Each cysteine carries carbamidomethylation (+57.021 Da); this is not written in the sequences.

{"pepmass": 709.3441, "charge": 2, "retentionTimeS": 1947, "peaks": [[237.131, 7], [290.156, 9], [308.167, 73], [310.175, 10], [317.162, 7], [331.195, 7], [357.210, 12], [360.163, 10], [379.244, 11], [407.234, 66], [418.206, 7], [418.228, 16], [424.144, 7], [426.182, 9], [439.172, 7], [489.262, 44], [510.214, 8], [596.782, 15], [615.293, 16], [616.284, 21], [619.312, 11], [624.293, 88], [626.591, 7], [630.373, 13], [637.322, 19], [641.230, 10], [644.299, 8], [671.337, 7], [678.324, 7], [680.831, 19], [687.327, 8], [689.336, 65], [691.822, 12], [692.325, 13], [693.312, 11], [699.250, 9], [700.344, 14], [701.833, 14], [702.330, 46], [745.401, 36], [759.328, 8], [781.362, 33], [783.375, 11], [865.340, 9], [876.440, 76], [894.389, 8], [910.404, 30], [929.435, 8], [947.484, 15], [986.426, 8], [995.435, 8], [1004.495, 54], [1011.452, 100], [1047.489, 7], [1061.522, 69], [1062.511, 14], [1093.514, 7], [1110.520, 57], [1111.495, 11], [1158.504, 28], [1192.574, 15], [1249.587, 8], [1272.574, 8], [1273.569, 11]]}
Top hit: GLHVTEYEDNLK
Assignment confidence: almost certain
Precursor mass error: -10.5 ppm
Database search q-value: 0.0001
Observed mass: 1416.674 Da
Residues the ladder does not order: Y7-E8, D9-N10, L11-K12
Peaks accounted for:
int. HV 237.131
b3-H2O 290.156
b3 308.167
y3-NH3 357.210
a4 379.244
b4 407.234
y4 489.262
y10-H2O 2+ 615.293
b6-H2O 619.312
y10 2+ 624.293
b6 637.322
y11 2+ 680.831
prec-H2O 2+ 700.344
y6 781.362
y7 910.404
b8 929.435
y8 1011.452
y9 1110.520
b10 1158.504

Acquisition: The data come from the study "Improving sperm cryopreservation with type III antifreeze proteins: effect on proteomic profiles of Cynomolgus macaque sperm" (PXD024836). The sample: organism: Macaca fascicularis; material: sperm. Digestion enzyme: trypsin. MS/MS acquired on timsTOF Pro.